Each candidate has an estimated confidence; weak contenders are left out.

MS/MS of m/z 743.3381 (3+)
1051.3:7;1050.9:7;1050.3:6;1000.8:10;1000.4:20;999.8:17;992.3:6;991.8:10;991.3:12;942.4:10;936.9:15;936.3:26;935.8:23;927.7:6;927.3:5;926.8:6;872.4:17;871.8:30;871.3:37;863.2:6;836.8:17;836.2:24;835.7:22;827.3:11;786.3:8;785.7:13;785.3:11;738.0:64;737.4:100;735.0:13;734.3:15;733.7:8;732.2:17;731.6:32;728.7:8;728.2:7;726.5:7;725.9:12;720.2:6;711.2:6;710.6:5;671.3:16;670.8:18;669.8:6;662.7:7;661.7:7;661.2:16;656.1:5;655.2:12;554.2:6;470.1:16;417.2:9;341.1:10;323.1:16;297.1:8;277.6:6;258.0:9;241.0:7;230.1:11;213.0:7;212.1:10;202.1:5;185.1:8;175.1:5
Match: QTQEATNDQNRGTETHGQGR (confidence 99%)
Elemental formula: C85H138N34O37; Mass error: -1.7 ppm; Explained intensity: 40%; Backbone bonds with an ion: 13 of 19; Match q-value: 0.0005; Taxon: Homo sapiens; Order not shown by the fragments: Q9-R11, G12-E14, G17-G19
Assignments: 175.1 [y(1)]; 202.1 [a(2)]; 212.1 [b(2)-H2O]; 230.1 [b(2)]; 277.6 [y(5)²⁺]; 341.1 [b(3)-NH3]; 417.2 [y(4)]; 470.1 [b(4)-NH3]; 554.2 [y(5)]; 655.2 [y(6)]; 656.1 [y(6) M+1]; 670.8 [y(12)²⁺]; 728.2 [y(13)²⁺]; 737.4 [precursor-H2O³⁺]; 785.7 [y(14)²⁺]; 836.2 [y(15)²⁺]; 871.3 [y(16)²⁺]; 936.3 [y(17)²⁺]; 942.4 [y(9)]; 1000.4 [y(18)²⁺]; 1050.3 [y(19)²⁺]

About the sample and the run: Sample species: Homo sapiens. Recorded for this sample: material: cervical cytology cells (ThinPrep liquid-based sample); method: Orbitrap Fusion Lumos, DDA. Proteins were cut into peptides with trypsin. Fragment tolerance: 0.5 m/z.